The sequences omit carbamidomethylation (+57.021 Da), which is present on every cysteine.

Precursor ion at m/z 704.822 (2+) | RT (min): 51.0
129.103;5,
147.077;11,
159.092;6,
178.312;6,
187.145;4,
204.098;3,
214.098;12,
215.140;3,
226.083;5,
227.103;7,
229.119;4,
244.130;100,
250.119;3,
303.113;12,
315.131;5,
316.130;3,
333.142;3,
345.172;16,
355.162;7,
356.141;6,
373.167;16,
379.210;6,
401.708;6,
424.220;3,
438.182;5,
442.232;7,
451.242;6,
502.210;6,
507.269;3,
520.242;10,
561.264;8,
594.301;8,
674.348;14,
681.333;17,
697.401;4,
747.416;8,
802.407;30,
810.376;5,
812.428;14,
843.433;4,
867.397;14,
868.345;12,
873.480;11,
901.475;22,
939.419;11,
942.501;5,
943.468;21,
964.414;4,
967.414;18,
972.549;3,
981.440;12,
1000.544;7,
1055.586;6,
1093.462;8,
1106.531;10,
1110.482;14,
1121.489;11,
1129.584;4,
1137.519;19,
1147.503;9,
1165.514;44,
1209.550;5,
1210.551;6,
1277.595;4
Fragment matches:
y1: 147.08
y2-NH3: 227.10
y2: 244.13
b3: 303.11
y4-H2O: 424.22
y4: 442.23
y6: 697.40
y7: 812.43
b7: 868.35
a8: 939.42
y8: 943.47
b8: 967.41
y9: 1106.53
a10: 1137.52
b10-H2O: 1147.50
b10: 1165.51
y11: 1277.60
Matches:
1. MGNYMDRVPTPQ (prob. 99%)
Modifications: none; Theoretical neutral mass: 1407.6275 Da; Explained intensity: 45%; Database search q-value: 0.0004; From protein: Peptidoglycan recognition protein 1 (PGLYRP1, O75594); Protein's organism: Homo sapiens; Termini: one end was not made by the enzyme; Residues whose order the peaks leave open: G2-N3, P9-T10

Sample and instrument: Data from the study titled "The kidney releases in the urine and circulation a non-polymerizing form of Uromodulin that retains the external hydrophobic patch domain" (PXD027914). The sample was prepared from Homo sapiens. Recorded for this sample: method: Orbitrap Fusion Lumos, chymotrypsin digest, EThcD. Proteolytic enzyme: chymotrypsin. The technique used to fragment the peptides was HCD.